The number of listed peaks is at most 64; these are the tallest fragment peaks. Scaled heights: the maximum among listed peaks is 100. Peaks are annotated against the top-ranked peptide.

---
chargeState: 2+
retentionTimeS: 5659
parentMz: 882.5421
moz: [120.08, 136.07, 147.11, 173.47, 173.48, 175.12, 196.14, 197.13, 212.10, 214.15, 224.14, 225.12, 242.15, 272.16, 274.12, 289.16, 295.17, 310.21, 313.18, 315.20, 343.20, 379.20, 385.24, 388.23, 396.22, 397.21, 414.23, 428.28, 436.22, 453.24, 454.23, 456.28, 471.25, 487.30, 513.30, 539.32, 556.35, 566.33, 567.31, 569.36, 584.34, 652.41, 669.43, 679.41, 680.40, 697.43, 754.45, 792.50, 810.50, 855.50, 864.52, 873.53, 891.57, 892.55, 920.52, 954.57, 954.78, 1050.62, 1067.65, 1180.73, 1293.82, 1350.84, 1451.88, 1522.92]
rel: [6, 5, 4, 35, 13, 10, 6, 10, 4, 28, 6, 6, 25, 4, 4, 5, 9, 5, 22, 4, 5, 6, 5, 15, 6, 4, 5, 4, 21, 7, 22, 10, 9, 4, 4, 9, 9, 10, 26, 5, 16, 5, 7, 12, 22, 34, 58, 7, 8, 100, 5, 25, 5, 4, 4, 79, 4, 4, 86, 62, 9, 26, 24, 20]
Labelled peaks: y8 855.50, b11 1067.65, y9 954.57, y11 1180.73, y7 754.45, a2 214.15, y13 1350.84, b6-NH3 567.31, p-H2O++ 873.53, b2 242.15, y14 1451.88, b5-NH3 454.23, b3 313.18, b7-NH3 680.40, y15 1522.92, b6 584.34, y3 388.23, b7-H2O 679.41, y1 175.12, b6-H2O 566.33, a6 556.35, b5 471.25, y12 1293.82, b3-H2O 295.17, b8 810.50, b8-H2O 792.50, b5-H2O 453.24, b2-NH3 225.12, b2-H2O 224.14, b4-H2O 396.22, b9-H2O 891.57, y2 289.16, internal LATG 343.20, internal PLV 310.21, b4 414.23, internal TGLL 385.24, y4 487.30, b4-NH3 397.21, internal TGL 272.16
Candidate sequences:
1. QLATGLLLVTGPLVVNR (firm)
Modified residues: none | Formula: C80H142N22O22 | Precursor mass error: +1.6 ppm | Share of listed intensity explained: 79% | Bonds covered: 13 of 16 | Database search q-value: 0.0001 | Precursor neutral mass: 1763.070 Da

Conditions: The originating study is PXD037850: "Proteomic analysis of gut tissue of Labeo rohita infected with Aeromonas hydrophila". The sample was prepared from Labeo rohita. Conditions of this sample: material: intestine tissue; treatment: vehicle (PBS injection); time: 48 hours post infection. The sample was digested using trypsin. The instrument was Orbitrap Fusion, and the fragmentation method was HCD.